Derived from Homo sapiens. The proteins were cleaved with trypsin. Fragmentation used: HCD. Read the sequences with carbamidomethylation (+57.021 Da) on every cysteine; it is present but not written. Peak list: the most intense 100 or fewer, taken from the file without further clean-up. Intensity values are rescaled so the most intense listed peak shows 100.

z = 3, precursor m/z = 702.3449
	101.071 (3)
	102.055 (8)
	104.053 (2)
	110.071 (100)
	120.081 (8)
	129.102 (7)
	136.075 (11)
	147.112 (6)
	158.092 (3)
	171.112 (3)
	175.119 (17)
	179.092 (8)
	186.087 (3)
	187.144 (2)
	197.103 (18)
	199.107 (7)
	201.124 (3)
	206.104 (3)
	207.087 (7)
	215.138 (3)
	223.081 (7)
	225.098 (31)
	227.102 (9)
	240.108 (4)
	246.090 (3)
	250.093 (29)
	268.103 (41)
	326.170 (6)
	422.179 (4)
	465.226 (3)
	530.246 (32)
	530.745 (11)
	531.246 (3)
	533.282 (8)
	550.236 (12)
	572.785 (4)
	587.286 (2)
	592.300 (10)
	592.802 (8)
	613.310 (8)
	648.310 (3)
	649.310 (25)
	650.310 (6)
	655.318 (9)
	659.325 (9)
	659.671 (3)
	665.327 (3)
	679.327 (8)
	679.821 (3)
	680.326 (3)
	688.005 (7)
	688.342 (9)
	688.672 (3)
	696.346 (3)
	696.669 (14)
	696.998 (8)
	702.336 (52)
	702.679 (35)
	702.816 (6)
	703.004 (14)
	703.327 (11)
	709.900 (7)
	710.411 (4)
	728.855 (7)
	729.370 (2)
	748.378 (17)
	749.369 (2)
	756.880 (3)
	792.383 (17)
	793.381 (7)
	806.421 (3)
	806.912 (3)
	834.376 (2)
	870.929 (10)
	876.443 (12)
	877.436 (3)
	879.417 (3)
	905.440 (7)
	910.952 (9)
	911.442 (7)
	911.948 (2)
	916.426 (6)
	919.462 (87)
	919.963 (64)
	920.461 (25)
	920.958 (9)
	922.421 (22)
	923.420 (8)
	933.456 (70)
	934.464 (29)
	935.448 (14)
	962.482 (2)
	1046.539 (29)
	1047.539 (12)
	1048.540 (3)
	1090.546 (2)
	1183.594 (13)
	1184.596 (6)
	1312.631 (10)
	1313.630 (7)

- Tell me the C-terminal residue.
  R, arginine.

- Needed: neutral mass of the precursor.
  2104.013 Da [(m/z − 1.00728) × 3].

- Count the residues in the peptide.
  Residue count: 18.

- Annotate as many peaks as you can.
  y1 = 175.12, y3 = 422.18, y4 = 550.24, y5 = 649.31, y6 = 748.38, y7 = 876.44, y8 = 933.46, y9 = 1046.54, y10 = 1183.59, y10(2+) = 592.30, y11 = 1312.63, y13(2+) = 756.88, y14(2+) = 806.42, y15(2+) = 870.93, y16(2+) = 919.46, y16(3+) = 613.31, b2 = 268.10, b8 = 922.42, b9(2+) = 530.25, b12(2+) = 679.33, b13(2+) = 728.86, y1-NH3 = 158.09, y8-NH3 = 916.43, y11-NH3(2+) = 648.31, y16-NH3(2+) = 910.95, b2-H2O = 250.09, a2 = 240.11, precursor-H2O(3+) = 696.35, precursor-NH3(3+) = 696.67, int LG = 171.11, int GQ = 186.09, int PE-CO = 199.11, int SI = 201.12, int PE = 227.10, int PEV = 326.17, imm. Q = 101.07, imm. E = 102.06, imm. H = 110.07, b9(2+)+i = 530.75, b9(2+)+2i = 531.25, y10(2+)+i = 592.80, y5+i = 650.31, precursor-NH3(3+)+i = 697.00, y16(2+)+i = 919.96, y16(2+)+2i = 920.46, y16(2+)+3i = 920.96, b8+i = 923.42, y8+i = 934.46, y9+i = 1047.54, y9+2i = 1048.54, y10+i = 1184.60, y11+i = 1313.63

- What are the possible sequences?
  (carb)-SHPEVSIEHLGQVVQCSR (very high)